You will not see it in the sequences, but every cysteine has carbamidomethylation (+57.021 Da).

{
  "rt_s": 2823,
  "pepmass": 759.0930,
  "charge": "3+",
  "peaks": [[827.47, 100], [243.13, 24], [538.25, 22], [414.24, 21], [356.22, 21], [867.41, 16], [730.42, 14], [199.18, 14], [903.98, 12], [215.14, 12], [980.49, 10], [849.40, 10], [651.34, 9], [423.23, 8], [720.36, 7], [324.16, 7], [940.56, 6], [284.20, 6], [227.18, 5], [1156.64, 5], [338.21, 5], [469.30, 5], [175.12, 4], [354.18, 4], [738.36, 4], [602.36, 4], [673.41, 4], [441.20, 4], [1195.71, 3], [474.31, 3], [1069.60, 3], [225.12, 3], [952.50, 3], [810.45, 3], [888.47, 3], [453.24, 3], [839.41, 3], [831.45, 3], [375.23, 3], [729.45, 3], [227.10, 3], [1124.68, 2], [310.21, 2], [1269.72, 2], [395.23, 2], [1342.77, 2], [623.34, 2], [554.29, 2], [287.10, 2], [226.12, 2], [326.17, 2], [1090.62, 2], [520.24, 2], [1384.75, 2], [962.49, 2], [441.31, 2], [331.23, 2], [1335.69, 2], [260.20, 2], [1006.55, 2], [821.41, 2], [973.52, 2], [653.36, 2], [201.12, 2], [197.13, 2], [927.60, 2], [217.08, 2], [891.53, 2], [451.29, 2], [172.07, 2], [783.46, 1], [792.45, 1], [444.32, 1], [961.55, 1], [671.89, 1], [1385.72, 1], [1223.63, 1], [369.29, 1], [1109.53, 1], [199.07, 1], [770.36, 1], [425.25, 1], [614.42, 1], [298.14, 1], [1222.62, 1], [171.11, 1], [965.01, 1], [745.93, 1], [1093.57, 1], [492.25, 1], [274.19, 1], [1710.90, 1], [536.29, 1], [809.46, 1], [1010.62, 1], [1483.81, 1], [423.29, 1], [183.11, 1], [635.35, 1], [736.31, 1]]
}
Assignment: ELIIPPEVDLSEIPGAQVTVR
Conf.: 99%
Molecular formula: C102H171N25O33; Monoisotopic mass: 2274.2471 Da; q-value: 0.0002; Order not fixed by the main ion series: E1-L2, P5-E7
Annotation:
175.12	y1+
274.19	y2+
375.23	y3+
474.31	y4+
602.36	y5+
673.41	y6+
730.42	y7+
827.47	y8+
414.24	y8++
940.56	y9+
1069.60	y10+
1156.64	y11+
1269.72	y12+
1384.75	y13+
1483.81	y14+
903.98	y17++
243.13	b2+
356.22	b3+
469.30	b4+
792.45	b7+
891.53	b8+
1006.55	b9+
1335.69	b12+
809.46	y8-H2O+
810.45	y8-NH3+
225.12	b2-H2O+
338.21	b3-H2O+
451.29	b4-H2O+
215.14	a2+
441.31	a4+
183.11	internal-LS-H2O
199.07	internal-SE-H2O
199.18	internal-LI-CO
201.12	internal-LS
217.08	internal-SE
226.12	internal-PGA
227.10	internal-PE
227.18	internal-LI
324.16	internal-PPE
326.17	internal-PEV
354.18	internal-PGAQ
423.23	internal-PPEV
441.20	internal-PEVD
453.24	internal-PGAQV
538.25	internal-PPEVD
554.29	internal-PEVDL
651.34	internal-PPEVDL

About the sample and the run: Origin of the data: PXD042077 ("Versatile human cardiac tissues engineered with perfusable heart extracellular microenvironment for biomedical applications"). Sample species: Sus scrofa domesticus. The peptides come from proteins digested with trypsin. Fragmentation was carried out by HCD, with Q Exactive HF as the instrument.